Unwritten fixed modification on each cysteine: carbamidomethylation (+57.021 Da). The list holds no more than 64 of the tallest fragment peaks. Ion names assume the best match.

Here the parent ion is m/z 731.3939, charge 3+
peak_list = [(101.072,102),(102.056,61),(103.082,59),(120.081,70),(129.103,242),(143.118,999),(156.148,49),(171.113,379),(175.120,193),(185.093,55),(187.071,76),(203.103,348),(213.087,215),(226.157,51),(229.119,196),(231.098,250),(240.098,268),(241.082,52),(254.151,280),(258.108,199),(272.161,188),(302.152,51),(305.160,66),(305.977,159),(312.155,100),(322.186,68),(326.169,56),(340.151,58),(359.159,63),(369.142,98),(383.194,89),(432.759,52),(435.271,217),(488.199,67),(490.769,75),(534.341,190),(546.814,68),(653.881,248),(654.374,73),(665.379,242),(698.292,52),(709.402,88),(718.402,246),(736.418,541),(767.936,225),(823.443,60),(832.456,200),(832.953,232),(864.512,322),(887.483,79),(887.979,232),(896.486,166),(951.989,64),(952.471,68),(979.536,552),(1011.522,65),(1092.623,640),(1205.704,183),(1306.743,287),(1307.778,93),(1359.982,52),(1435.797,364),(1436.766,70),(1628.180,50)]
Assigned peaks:
175.12  y1
322.19  y2
435.27  y3
534.34  y4
665.38  y5
736.42  y6
864.51  y7
432.76  y7²⁺
979.54  y8
1092.62  y9
546.81  y9²⁺
1205.70  y10
1306.74  y11
653.88  y11²⁺
1435.80  y12
718.40  y12²⁺
767.94  y13²⁺
832.46  y14²⁺
896.49  y15²⁺
1011.52  y17²⁺
171.11  b2
272.16  b3
305.16  y2-NH3
709.40  y12-H2O²⁺
887.48  y15-H2O²⁺
887.98  y15-NH3²⁺
254.15  b3-H2O
383.19  b4-H2O
143.12  a2
203.10  internal TE-CO
213.09  internal TE-H2O
229.12  internal EV
231.10  internal TE
240.10  internal EQ-H2O
258.11  internal EQ
302.15  internal AMV
488.20  internal TEQE
101.07  imm Q
102.06  imm E
120.08  imm F
832.95  y14²⁺+i
Best hit: GLTEQEVETILDKAMVLFR (very high, 99%)
Error: +1.8 ppm | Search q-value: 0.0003 | Protein match: Cullin-3 (CUL3, Q13618) | Order not shown by the fragments: G1-L2

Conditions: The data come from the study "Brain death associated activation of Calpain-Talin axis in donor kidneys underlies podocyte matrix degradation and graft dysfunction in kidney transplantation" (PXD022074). Sample origin: Homo sapiens. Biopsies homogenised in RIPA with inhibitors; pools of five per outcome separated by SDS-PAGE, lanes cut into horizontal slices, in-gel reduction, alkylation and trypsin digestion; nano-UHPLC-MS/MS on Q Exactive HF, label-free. Sample conditions: run type: fraction series; material: kidney cortex biopsy, pooled; fraction: gel slice 08. The proteins underwent trypsin digestion. Tandem mass spectra were obtained on Q Exactive HF.